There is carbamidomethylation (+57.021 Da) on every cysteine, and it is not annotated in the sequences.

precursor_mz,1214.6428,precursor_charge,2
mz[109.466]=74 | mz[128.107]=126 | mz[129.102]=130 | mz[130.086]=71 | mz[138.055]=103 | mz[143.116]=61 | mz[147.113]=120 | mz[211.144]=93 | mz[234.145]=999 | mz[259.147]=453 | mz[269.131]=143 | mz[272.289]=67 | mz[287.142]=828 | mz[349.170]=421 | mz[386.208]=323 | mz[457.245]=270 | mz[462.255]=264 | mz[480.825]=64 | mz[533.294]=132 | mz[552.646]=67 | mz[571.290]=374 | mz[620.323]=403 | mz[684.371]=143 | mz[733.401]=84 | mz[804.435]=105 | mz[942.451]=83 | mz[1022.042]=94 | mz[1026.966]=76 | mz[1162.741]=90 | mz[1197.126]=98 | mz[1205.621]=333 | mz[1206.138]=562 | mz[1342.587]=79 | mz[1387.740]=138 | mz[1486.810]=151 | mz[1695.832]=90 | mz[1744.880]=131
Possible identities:
  [+26.0157]-IM[+15.9949]VANIEEVLQRGEALSALDSK | 90%
Share of listed intensity explained: 86%
Bonds covered: 15 of 21
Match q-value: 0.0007
Protein match: Vesicle-trafficking protein SEC22b (SEC22B, O75396)
Residues: 148-169
Precursor neutral mass: 2427.271 Da
Order taken from the database: I1-M2, L10-E14
Annotation: 147.113 (y(1)), 234.145 (y(2)), 349.170 (y(3)), 462.255 (y(4)), 533.294 (y(5)), 620.323 (y(6)), 733.401 (y(7)), 804.435 (y(8)), 1387.740 (y(13)), 1486.810 (y(14)), 1744.880 (y(16)), 1022.042 (y(19) 2+), 287.142 (b(2)), 386.208 (b(3)), 457.245 (b(4)), 571.290 (b(5)), 684.371 (b(6)), 942.451 (b(8)), 129.102 (y(1)-H2O), 130.086 (y(1)-NH3), 269.131 (b(2)-H2O), 259.147 (a(2)), 1205.621 (precursor-H2O 2+), 1206.138 (precursor-NH3 2+)

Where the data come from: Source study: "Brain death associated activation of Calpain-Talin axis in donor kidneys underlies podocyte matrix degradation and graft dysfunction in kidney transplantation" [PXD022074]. Taxonomy: Homo sapiens. The sample: run type: fraction series; material: kidney cortex biopsy, pooled; fraction: gel slice 20. Proteolysis was carried out with trypsin. Measured on Q Exactive HF.